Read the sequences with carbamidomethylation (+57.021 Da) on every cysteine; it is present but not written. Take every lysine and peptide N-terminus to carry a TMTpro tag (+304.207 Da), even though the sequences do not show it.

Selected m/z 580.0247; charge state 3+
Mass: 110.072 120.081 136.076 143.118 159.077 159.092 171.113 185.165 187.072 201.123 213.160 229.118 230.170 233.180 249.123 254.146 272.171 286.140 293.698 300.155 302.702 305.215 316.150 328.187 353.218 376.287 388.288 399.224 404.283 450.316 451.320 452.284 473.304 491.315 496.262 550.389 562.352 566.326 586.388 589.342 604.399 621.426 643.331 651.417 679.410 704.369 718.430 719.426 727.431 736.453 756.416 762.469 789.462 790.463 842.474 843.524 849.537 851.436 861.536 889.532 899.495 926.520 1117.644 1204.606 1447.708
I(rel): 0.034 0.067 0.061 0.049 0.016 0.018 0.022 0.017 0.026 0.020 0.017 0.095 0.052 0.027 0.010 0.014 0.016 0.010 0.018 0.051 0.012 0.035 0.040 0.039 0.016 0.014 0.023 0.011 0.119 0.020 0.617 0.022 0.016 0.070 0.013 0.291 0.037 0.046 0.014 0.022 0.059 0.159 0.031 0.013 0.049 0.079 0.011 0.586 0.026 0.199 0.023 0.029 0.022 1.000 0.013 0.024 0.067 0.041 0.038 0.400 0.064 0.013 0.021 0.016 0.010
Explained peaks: y1 (451.320); y2 (550.389); y3 (621.426); y4 (736.453); y5 (849.537); b1 (404.283); b2 (491.315); b3 (604.399); b4 (719.426); b5 (790.463); b6 (889.532); b8 (1117.644); y3-NH3++ (302.702); b2-H2O (473.304); b3-H2O (586.388); a1 (376.287); a5 (762.469); a6 (861.536); int. AV-CO (143.118); int. DA-CO (159.077); int. AV (171.113); int. VL-CO (185.165); int. DA (187.072); int. SL (201.123); int. VL (213.160); int. LD (229.118); int. DAV (286.140); int. LDA (300.155); int. SLD (316.150); int. VLD (328.187); int. LDAV (399.224); cleaved tag (305.215)
Possible identities: {"VSLDAVLDAVK": "secure"}
Calculated monoisotopic mass: 1737.0533 Da
Precursor mass error: -0.6 ppm
Intensity explained: 81%
From protein: Peroxiredoxin-like 2A (FAM213A, A0A9F5MRE5)
Taxon: Python bivittatus
Stretches of unproven order: none

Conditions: Species: Python bivittatus. The sample: material: heart ventricle tissue; mixed: pooled feeding timepoints (TMT multiplex). Digest: trypsin. What were the spectra measured on? Q Exactive HF-X. Where isotope peaks gave a fragment's charge, it was converted to its singly charged m/z.